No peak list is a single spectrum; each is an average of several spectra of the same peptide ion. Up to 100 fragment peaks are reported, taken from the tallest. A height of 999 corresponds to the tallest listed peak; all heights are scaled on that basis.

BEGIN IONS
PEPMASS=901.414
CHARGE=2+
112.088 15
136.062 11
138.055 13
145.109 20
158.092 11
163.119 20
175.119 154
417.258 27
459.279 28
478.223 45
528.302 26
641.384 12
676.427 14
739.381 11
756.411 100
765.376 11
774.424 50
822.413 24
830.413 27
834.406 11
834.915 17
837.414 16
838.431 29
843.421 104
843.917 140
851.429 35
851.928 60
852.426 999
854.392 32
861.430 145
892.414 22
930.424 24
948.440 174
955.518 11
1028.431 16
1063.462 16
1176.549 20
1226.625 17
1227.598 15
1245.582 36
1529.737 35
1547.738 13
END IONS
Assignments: 852.426 -> precursor-H3PO4^2, 948.440 -> y10, 175.119 -> y1, 756.411 -> b6-H3PO4, 478.223 -> y4, 1245.582 -> y13-H3PO4, 1529.737 -> b15-H3PO4, 854.392 -> b6, 459.279 -> b3, 528.302 -> b4-H3PO4, 930.424 -> y10-H2O, 892.414 -> precursor-H2O^2, 145.109 -> cleaved tag, 1176.549 -> y12, 1226.625 -> b12-H3PO4, 1063.462 -> y11, 112.088 -> imm. R-NH3, 641.384 -> b5-H3PO4, 765.376 -> b15-H3PO4^2, 955.518 -> b9-H3PO4, 158.092 -> y1-NH3
Sequence: (+144.10)-ASRS(+79.97)LDGAAAAESTDR
Certainty: very likely
Chemical formula: C65[13C]3H117N23[15N]O31P
Matched intensity: 69%
From protein: Protein 4.1 (Epb41, P48193)
Location: 540-555

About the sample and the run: Sample from Mus musculus. Fragmentation used: HCD.